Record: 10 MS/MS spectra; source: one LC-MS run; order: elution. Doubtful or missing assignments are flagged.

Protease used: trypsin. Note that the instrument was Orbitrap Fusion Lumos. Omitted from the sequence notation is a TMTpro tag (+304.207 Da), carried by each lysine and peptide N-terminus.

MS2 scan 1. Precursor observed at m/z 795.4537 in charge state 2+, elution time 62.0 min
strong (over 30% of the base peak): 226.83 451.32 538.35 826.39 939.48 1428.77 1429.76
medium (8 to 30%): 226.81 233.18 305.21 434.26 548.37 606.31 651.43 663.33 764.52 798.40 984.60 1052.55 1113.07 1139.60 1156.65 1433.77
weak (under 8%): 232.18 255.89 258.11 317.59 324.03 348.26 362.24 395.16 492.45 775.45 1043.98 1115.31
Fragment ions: y1 451.32 | y2 538.35 | y3 651.43 | y4 764.52 | y6 984.60 | y8 1156.65 | b1 434.26 | b3 606.31 | b4 663.33 | b5 826.39 | b6 939.48 | b7 1052.55 | b8 1139.60 | a5 798.40 | whole tag 305.21
Best match: EGN(+0.98)GYLLSK (0.98)
PTMs: deamidation on N3
Calculated monoisotopic mass: 1588.8958 Da
Intensity explained: 48%
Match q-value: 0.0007
Precursor neutral mass: 1588.893 Da

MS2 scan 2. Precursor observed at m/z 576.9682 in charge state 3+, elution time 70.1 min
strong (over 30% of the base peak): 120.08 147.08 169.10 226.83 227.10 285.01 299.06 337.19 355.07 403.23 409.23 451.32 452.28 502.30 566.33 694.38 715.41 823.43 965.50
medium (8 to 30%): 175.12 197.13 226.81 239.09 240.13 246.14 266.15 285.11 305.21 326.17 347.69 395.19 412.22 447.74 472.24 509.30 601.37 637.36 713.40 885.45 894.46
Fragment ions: y1 175.12 | y3 403.23 | y4 502.30 | y5 601.37 | y6 715.41 | b1 452.28 | b2 566.33 | b3 713.40 | b5 885.45 | immonium F 120.08 | whole tag 305.21
Best match: FNFN(+0.98)GENVVVER (0.95)
PTMs: deamidation on N4
Calculated monoisotopic mass: 1727.8803 Da
Intensity explained: 34%
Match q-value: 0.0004
Precursor neutral mass: 1727.883 Da

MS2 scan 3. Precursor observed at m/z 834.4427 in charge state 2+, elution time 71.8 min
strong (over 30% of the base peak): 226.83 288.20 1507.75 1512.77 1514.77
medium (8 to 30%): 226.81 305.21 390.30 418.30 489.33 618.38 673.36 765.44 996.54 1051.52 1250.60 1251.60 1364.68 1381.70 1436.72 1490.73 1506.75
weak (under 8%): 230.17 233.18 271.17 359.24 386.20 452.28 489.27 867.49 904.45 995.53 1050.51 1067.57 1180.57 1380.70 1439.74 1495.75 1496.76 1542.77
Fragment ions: y2 288.20 | y6 673.36 | y9 1050.51 | y11 1250.60 | b1 418.30 | b2 489.33 | b3 618.38 | b4 765.44 | b6 995.53 | b10 1380.70 | y2-NH3 271.17 | y3-NH3 386.20 | a1 390.30 | whole tag 305.21
Best match: LAEFTEAQADLR (0.90)
PTMs: only the fixed ones
Calculated monoisotopic mass: 1666.8851 Da
Intensity explained: 35%
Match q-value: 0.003
Precursor neutral mass: 1666.871 Da

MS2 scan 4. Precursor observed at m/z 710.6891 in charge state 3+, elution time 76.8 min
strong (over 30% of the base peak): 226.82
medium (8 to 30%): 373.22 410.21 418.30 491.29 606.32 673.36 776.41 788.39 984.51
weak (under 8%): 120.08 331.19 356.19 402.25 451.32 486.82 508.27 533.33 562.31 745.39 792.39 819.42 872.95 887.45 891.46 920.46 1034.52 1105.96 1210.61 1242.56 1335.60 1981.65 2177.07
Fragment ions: y6 673.36 | y7 788.39 | y8 887.45 | y9 984.51 | y11 1210.61 | b1 491.29 | b2 606.32 | b3 792.39 | b4 920.46
Best match: WDWQPEPVN(+0.98)EALNAR (0.99)
PTMs: deamidation on N9
Calculated monoisotopic mass: 2129.0503 Da
Intensity explained: 27%
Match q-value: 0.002
Precursor neutral mass: 2129.045 Da

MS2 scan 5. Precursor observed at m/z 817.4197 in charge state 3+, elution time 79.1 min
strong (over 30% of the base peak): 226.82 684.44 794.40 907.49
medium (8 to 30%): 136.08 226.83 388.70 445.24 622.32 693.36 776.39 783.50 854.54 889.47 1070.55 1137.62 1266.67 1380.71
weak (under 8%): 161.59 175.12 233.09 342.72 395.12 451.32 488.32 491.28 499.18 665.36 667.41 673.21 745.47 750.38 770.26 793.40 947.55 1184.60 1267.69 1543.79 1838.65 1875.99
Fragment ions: y1 175.12 | y4 488.32 | y6 684.44 | y6^2+ 342.72 | y7 783.50 | y8 854.54 | y11 1137.62 | y12 1266.67 | y13 1380.71 | b2 491.28 | b3 622.32 | b4 693.36 | b5 794.40 | b6 907.49 | b7 1070.55 | b8 1184.60 | y6-NH3 667.41 | b5-H2O 776.39 | b6-H2O 889.47 | a4 665.36 | immonium Y 136.08
Best match: EGMATIYNEN(-17.03)GEAVPVTVLR (0.70) or other (0.30)
Precursor neutral mass: 2449.237 Da

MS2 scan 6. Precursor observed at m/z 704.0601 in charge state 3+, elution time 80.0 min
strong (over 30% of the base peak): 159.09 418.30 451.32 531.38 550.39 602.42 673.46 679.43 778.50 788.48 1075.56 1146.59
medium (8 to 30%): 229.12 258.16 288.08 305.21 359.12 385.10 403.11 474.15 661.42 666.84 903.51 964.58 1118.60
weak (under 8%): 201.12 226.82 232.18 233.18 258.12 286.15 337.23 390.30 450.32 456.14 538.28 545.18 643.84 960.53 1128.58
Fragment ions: y1 451.32 | y2 550.39 | y3 679.43 | y4 778.50 | y5 964.58 | b1 418.30 | b2 531.38 | b3 602.42 | b4 673.46 | b5 788.48 | b6 903.51 | b7 960.53 | b8 1075.56 | b9 1146.59 | y3-H2O 661.42 | b9-H2O 1128.58 | a1 390.30 | a9 1118.60 | internal-VE-CO 201.12 | internal-VE 229.12 | internal-AW 258.12 | internal-WV-CO 258.16 | internal-WV 286.15 | internal-DN(+0.98)G 288.08 | internal-ADN(+0.98)G 359.12 | internal-DN(+0.98)GD 403.11 | immonium W 159.09 | whole tag 305.21
Best match: IIAADN(+0.98)GDAWVEVK (0.99)
PTMs: deamidation on N6
Calculated monoisotopic mass: 2109.1603 Da
Intensity explained: 91%
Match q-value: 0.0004
Precursor neutral mass: 2109.158 Da

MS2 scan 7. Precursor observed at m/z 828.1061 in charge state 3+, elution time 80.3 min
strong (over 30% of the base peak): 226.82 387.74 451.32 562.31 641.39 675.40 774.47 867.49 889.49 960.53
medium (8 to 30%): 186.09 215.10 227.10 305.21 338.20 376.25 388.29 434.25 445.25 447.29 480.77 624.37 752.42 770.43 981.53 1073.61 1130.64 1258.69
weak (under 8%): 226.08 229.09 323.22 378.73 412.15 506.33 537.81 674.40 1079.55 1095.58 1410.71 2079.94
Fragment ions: y1 451.32 | y2 641.39 | y3 770.43 | y4 867.49 | y4^2+ 434.25 | y5 981.53 | b1 376.25 | b2 447.29 | b3 562.31 | b4 675.40 | b5 774.47 | b6 889.49 | b7 960.53 | b8 1073.61 | b9 1130.64 | b10 1258.69 | y2-NH3 624.37 | y3-H2O 752.42 | internal-GQ 186.09 | internal-VD 215.10 | internal-PE 227.10 | internal-NN 229.09 | whole tag 305.21
Best match: AADLVDALGQENNPEW(+3.99)K (0.90)
PTMs: oxidation to kynurenine on W16
Calculated monoisotopic mass: 2481.2997 Da
Intensity explained: 74%
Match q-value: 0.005
Precursor neutral mass: 2481.296 Da

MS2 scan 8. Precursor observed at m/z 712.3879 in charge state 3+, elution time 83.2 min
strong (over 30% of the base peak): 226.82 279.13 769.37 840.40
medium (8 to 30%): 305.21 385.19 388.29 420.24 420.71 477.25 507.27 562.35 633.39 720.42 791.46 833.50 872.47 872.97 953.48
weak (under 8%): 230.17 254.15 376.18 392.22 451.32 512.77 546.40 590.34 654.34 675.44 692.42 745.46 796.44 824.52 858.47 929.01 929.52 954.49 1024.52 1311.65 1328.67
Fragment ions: y2 279.13 | y3 392.22 | y4 824.52 | b1 420.24 | b2 507.27 | b3 654.34 | b4 769.37 | b5 840.40 | b7 1024.52 | b11^2+ 872.47 | b12^2+ 929.01 | internal-KL 546.40 | internal-EK 562.35 | internal-AEK 633.39 | internal-EKL 675.44 | internal-SAEK 720.42 | whole tag 305.21 | b11^2+ M+1 872.97 | b12^2+ M+1 929.52
Best match: DSFDALASAEKLPY (0.99)
PTMs: only the fixed ones
Calculated monoisotopic mass: 2134.1443 Da
Intensity explained: 63%
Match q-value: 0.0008
Precursor neutral mass: 2134.142 Da

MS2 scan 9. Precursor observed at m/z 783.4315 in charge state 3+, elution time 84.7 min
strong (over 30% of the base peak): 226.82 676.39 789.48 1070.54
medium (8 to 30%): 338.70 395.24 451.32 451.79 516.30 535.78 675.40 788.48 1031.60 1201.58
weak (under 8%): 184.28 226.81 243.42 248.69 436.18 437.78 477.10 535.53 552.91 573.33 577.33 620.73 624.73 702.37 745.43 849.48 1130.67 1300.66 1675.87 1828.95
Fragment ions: y5 573.33 | y6 702.37 | y10 1070.54 | y10^2+ 535.78 | b4 577.33 | b5 676.39 | b6 789.48 | b8 1031.60 | b9 1130.67
Best match: SAGGVLIEVM(+15.99)PGVDEAVVER as its M+1 isotope (0.90)
PTMs: oxidation on M10
Calculated monoisotopic mass: 2346.2426 Da
Intensity explained: 41%
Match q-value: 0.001
Precursor neutral mass: 2347.273 Da (M+1 peak)

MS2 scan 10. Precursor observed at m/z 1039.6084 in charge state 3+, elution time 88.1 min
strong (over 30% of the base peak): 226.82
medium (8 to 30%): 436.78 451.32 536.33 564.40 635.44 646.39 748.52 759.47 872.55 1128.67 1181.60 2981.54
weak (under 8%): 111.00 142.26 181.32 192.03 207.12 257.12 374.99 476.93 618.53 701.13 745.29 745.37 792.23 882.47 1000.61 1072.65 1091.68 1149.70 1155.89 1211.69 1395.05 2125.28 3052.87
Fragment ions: y1 451.32 | y2 564.40 | y3 635.44 | y4 748.52 | y7 1091.68 | b3 646.39 | b4 759.47 | b5 872.55 | b6 1000.61 | b8 1128.67 | internal-QAG 257.12
Best match: NNILLQAGVSVLGQANQSQQLALK as its M+1 isotope (0.90)
PTMs: only the fixed ones
Calculated monoisotopic mass: 3114.8010 Da
Intensity explained: 34%
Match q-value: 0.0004
Precursor neutral mass: 3115.803 Da (M+1 peak)